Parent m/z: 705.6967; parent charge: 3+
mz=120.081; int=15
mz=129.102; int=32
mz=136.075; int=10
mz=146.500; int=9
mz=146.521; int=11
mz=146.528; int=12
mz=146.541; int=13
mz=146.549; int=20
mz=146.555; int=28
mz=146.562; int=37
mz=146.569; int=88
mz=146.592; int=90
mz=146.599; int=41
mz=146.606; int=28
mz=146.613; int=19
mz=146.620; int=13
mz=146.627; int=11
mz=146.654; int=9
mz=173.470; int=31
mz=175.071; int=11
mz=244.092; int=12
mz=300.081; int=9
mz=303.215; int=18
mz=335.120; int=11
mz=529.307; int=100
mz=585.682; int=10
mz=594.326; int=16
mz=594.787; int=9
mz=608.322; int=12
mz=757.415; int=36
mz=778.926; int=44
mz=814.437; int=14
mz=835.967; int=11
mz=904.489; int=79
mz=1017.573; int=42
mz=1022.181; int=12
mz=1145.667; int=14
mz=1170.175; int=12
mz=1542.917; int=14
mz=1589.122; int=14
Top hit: DSDQLFYTKIFLDPEKR - 90%
PTMs: none; Formula: C97H147N23O30; Calculated mass: 2114.0684 Da; Precursor error: -0.1 ppm; Intensity explained: 37%; Bonds covered: 7 of 16; From protein: Procollagen-lysine,2-oxoglutarate 5-dioxygenase 1 (PLOD1, Q02809); Location: 177-193; Residues the ladder does not order: D1-L5, F6-T8, L12-D13, P14-E15, K16-R17
Fragment ions: 120.081 -> imm(F) | 136.075 -> imm(Y) | 175.071 -> a2 | 300.081 -> b3-H2O | 303.215 -> y2 | 529.307 -> y4 | 757.415 -> y6 | 778.926 -> y12²⁺ | 904.489 -> y7 | 1017.573 -> y8 | 1145.667 -> y9

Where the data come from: The sample is from Homo sapiens. Conditions of this sample: material: B lymphoblastoid cells (EBV-transformed), HLA-DQ8 immunopurified peptides; extract: anti-HLA-DQ immunoaffinity, acid elution. No enzymatic digestion preceded the measurement of these peptides. For these measurements the instrument was Orbitrap Fusion.